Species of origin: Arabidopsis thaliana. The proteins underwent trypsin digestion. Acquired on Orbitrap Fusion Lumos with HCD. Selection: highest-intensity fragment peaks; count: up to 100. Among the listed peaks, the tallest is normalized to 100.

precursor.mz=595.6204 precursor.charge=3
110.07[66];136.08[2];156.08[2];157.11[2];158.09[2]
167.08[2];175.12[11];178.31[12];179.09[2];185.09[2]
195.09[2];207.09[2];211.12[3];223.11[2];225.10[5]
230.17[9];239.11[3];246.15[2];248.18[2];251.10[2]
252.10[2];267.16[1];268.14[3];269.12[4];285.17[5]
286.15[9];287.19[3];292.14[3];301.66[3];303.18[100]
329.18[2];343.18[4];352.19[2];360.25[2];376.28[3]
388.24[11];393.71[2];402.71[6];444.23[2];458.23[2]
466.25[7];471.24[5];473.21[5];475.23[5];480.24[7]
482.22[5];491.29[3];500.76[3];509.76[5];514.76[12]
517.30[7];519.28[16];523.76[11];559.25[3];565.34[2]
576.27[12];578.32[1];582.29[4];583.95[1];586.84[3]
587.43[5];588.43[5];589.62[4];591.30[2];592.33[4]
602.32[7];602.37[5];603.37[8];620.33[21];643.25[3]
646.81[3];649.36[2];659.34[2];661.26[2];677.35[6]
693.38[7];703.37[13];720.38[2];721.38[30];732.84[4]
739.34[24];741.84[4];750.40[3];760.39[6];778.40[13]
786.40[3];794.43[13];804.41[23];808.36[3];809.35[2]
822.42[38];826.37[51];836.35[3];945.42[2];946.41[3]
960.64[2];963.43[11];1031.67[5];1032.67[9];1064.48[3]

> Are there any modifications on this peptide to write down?
Yes. On the peptide: a TMT 6/10/11-plex tag on the N-terminus.

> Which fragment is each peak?
175.12	y1
303.18	y2
475.23	y4
576.27	y5
739.34	y6
826.37	y7
963.43	y8
482.22	y8++
1064.48	y9
287.19	b1
388.24	b2
519.28	b3
620.33	b4
721.38	b5
822.42	b6
480.24	b7++
523.76	b8++
741.84	b12++
157.11	y1-H2O
158.09	y1-NH3
285.17	y2-H2O
286.15	y2-NH3
559.25	y5-NH3
808.36	y7-H2O
809.35	y7-NH3
945.42	y8-H2O
946.41	y8-NH3
473.21	y8-H2O++
602.32	b4-H2O
703.37	b5-H2O
804.41	b6-H2O
471.24	b7-H2O++
514.76	b8-H2O++
646.81	b10-H2O++
732.84	b12-H2O++
360.25	a2
491.29	a3
592.33	a4
693.38	a5
794.43	a6
589.62	precursor-H2O+++
207.09	internal-HS-H2O
211.12	internal-TH-CO
223.11	internal-SY-CO
225.10	internal-HS
239.11	internal-TH
251.10	internal-SY
110.07	H immonium
136.08	Y immonium
230.17	intact tag

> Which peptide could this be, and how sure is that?
[+229.1629]-GTMTTTHSYTGDQR [confident, 99%]

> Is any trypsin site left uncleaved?
No missed sites.